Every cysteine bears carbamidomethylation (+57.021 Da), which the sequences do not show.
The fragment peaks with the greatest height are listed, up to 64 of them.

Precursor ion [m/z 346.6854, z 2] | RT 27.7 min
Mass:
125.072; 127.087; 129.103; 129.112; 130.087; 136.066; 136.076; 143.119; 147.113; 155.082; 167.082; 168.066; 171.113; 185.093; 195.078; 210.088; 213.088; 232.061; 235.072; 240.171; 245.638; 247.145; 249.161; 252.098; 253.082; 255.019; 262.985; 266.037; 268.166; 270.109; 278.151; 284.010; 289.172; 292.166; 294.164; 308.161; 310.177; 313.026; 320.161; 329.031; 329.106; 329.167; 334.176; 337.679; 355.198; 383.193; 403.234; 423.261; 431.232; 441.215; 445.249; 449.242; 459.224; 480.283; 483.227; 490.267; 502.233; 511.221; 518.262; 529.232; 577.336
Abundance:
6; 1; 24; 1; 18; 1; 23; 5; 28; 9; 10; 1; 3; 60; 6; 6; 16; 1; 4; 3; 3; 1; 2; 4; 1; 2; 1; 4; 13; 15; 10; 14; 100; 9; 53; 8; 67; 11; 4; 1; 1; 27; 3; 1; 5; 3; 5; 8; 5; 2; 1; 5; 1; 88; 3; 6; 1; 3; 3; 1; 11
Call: DPGIYK
Confidence: high
PTMs: none
Monoisotopic mass: 691.3541 Da
Share of listed intensity explained: 72%
Backbone bonds with an ion: 5 of 5
Protein's organism: Homo sapiens
Observed mass: 691.356 Da
Annotation: internal PG-CO (127.087) | y1-H2O (129.103) | y1-NH3 (130.087) | Y immonium (136.076) | internal GI-CO (143.119) | y1 (147.113) | internal PG (155.082) | internal GI (171.113) | a2 (185.093) | b2-H2O (195.078) | b2 (213.088) | b3-H2O (252.098) | internal PGI (268.166) | b3 (270.109) | y5++ (289.172) | y2-H2O (292.166) | y2 (310.177) | internal GIY (334.176) | p-H2O++ (337.679) | a4 (355.198) | b4 (383.193) | y3 (423.261) | internal PGIY (431.232) | y4 (480.283) | y5 (577.336)

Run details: The sample is from Homo sapiens. Proteolysis was carried out with trypsin. Acquired with HCD fragmentation.